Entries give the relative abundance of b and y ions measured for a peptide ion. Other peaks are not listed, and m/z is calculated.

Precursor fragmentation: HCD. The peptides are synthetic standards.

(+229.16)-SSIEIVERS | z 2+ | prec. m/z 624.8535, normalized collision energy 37
(262.151 22) "y2"
(317.202 13) "b1"
(404.234 10) "b2"
(490.262 7) "y4"
(517.318 18) "b3"
(572.332 21) "b8++"
(603.346 24) "y5"
(646.361 100) "b4"
(732.389 12) "y6"
(759.445 72) "b5"
(845.473 11) "y7"
(858.513 43) "b6"
(932.505 23) "y8"
(987.556 26) "b7"

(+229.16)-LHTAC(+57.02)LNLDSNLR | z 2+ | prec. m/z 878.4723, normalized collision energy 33
(175.119 33) "y1"
(288.203 4) "y2"
(343.254 67) "b1"
(402.246 3) "y3"
(463.260 3) "b6++"
(480.313 36) "b2"
(489.278 100) "y4"
(520.281 12) "b7++"
(576.823 3) "b8++"
(581.361 17) "b3"
(604.305 6) "y5"
(634.337 5) "b9++"
(652.398 12) "b4"
(677.853 2) "b10++"
(707.349 9) "y12++"
(717.389 5) "y6"
(734.874 2) "b11++"
(791.416 2) "b12++"
(812.429 8) "b5"
(831.432 7) "y7"
(925.513 4) "b6"
(944.516 7) "y8"
(1039.556 6) "b7"
(1104.547 10) "y9"
(1152.640 3) "b8"
(1175.584 16) "y10"
(1267.667 11) "b9"
(1276.631 17) "y11"
(1413.690 15) "y12"
(1468.742 2) "b11"
(1581.826 2) "b12"

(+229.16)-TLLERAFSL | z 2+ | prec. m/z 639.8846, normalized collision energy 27
(132.102 5) "y1"
(219.134 66) "y2"
(331.218 55) "b1"
(366.202 14) "y3"
(421.768 81) "b5++"
(444.302 25) "b2"
(457.287 18) "b6++"
(530.821 63) "b7++"
(557.386 26) "b3"
(574.337 100) "b8++"
(593.341 41) "y5"
(686.429 36) "b4"
(948.551 22) "y8"

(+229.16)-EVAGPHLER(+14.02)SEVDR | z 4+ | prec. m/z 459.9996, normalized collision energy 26
(175.119 15) "y1"
(290.146 4) "y2"
(359.213 15) "b1"
(385.535 13) "y9+++"
(388.206 8) "y6++"
(389.214 8) "y3"
(410.729 30) "b6++"
(411.570 6) "b9+++"
(417.886 55) "y10+++"
(436.893 28) "y11+++"
(452.728 35) "y7++"
(458.281 36) "b2"
(467.271 5) "b7++"
(483.595 8) "b11+++"
(493.595 9) "y13+++"
(509.270 100) "y8++"
(529.318 23) "b3"
(531.793 5) "b8++"
(554.960 18) "b13+++"
(577.799 66) "y9++"
(586.340 69) "b4"
(605.289 2) "y5"
(626.326 19) "y10++"
(654.836 19) "y11++"
(683.393 3) "b5"
(690.355 10) "y12++"
(739.889 4) "y13++"

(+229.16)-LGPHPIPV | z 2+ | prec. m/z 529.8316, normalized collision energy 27
(215.139 74) "y2"
(317.697 27) "b4++"
(366.224 18) "b5++"
(400.276 1) "b2"
(422.766 100) "b6++"
(425.276 3) "y4"
(497.328 1) "b3"
(634.387 21) "b4"
(731.440 1) "b5"
(844.524 26) "b6"

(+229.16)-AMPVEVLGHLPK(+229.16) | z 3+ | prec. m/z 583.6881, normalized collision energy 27
(362.239 14) "y4++"
(376.276 4) "y1"
(390.750 9) "y5++"
(432.248 2) "b2"
(447.292 5) "y6++"
(473.328 100) "y2"
(496.826 5) "y7++"
(582.326 69) "b9++"
(586.413 15) "y3"
(628.369 1) "b4"
(638.868 66) "b10++"
(723.471 3) "y4"
(757.412 7) "b5"
(780.493 5) "y5"
(856.480 5) "b6"
(969.564 4) "b7"
(1026.586 9) "b8"